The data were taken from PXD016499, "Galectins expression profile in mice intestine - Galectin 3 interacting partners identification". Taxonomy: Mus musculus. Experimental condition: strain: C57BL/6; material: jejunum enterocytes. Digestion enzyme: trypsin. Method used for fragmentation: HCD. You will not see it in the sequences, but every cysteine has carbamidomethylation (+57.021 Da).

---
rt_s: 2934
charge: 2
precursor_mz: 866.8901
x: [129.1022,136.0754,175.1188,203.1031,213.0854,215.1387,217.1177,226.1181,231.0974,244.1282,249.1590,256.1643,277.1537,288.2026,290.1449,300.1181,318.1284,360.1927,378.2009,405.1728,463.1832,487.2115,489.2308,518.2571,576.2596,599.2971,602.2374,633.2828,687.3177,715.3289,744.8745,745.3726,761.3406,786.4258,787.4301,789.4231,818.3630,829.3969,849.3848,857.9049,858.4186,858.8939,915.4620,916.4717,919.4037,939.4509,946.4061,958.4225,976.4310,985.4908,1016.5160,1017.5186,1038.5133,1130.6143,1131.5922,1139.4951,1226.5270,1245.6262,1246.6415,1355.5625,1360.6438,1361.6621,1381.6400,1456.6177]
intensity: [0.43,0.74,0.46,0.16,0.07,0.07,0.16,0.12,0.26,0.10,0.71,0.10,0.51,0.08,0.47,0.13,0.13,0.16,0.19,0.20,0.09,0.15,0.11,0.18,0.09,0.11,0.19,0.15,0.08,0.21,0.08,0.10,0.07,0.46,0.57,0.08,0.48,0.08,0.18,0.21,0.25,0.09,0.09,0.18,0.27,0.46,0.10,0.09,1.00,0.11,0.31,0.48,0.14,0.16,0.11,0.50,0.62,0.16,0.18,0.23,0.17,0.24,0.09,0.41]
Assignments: 175.12 is y1, 290.14 is y2, 405.17 is y3, 518.26 is y4, 633.28 is y5, 761.34 is y6, 818.36 is y7, 919.40 is y8, 976.43 is y9, 1139.50 is y10, 1226.53 is y11, 1355.56 is y12, 1456.62 is y13, 277.15 is b2, 378.20 is b3, 958.42 is y9-H2O, 360.19 is b3-H2O, 489.23 is b4-H2O, 576.26 is b5-H2O, 249.16 is a2, 203.10 is int TE-CO, 213.09 is int TE-H2O, 215.14 is int LT, 231.10 is int TE, 300.12 is int TES-H2O, 318.13 is int TES, 136.08 is imm. Y
Best match: YLTESYGTGQDIDDR
ID confidence: 99%
Not ruled out: none in contention
Monoisotopic mass: 1731.7588 Da; Mass error: +4.0 ppm; Intensity explained: 55%; Protein's organism: Mus musculus